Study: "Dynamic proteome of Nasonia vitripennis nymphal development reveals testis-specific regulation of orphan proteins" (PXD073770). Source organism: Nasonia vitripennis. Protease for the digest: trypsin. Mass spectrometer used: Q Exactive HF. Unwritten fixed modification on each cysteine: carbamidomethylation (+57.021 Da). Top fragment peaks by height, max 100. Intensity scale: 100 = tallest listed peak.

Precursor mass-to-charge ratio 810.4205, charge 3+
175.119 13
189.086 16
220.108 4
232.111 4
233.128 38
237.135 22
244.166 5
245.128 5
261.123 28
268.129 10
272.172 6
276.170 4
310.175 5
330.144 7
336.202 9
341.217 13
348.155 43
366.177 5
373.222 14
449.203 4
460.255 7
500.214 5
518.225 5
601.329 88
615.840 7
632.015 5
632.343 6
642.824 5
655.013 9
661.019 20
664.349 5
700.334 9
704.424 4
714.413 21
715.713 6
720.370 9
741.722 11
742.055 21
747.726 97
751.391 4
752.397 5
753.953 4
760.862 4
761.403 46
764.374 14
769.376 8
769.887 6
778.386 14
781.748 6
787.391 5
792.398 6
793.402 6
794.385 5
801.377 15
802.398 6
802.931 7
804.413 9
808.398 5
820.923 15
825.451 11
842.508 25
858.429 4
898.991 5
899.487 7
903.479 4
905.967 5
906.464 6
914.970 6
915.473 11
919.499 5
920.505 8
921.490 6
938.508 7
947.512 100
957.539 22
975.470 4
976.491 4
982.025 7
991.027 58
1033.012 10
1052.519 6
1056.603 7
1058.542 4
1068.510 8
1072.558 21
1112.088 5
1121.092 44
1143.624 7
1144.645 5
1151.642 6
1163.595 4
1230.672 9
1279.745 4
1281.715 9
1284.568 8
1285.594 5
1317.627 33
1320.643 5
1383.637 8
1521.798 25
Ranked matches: {"STPYSPFKPGHSSVDKIPISER": "high, 99%"}
PTMs: none
Elemental formula: C109H169N29O34
Calculated mass: 2428.2387 Da
Share of listed intensity explained: 66%
Bond coverage: 15 of 21
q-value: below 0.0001
Order not fixed by the main ion series: S1-T2, P9-H11, P18-E21
Fragment ions: 947.512 is y17 2+ | 747.726 is y20 3+ | 601.329 is y5 | 991.027 is y18 2+ | 761.403 is y14 2+ | 1121.092 is y20 2+ | 348.155 is internal PYS | 233.128 is internal PY-CO | 261.123 is internal PY | 1521.798 is y14 | 842.508 is y7 | 957.539 is y8 | 714.413 is y6 | 1072.558 is y19 2+ | 189.086 is b2 | 373.222 is internal PFK | 175.119 is y1 | 915.473 is b17 2+ 13C | 825.451 is y15 2+ | 268.129 is b3-H2O | 1230.672 is y11 | 720.370 is internal PYSPFK | 804.413 is precursor-H2O 3+ | 615.840 is y11 2+ | 1143.624 is y10 | 938.508 is y17-H2O 2+ | 330.144 is internal PYS-H2O | 982.025 is y18-H2O 2+ | 899.487 is y16 2+ 13C | 460.255 is internal SPFK | 1056.603 is y9 | 906.464 is b17-H2O 2+ 13C | 914.970 is b17 2+ | 518.225 is b5-H2O | 1112.088 is y20-H2O 2+ | 898.991 is y16 2+ | 794.385 is b15 2+ | 905.967 is b17-H2O 2+ | 245.128 is internal PF | 752.397 is y14-H2O 2+ | 276.170 is internal FK | 858.429 is b16 2+ | 449.203 is b4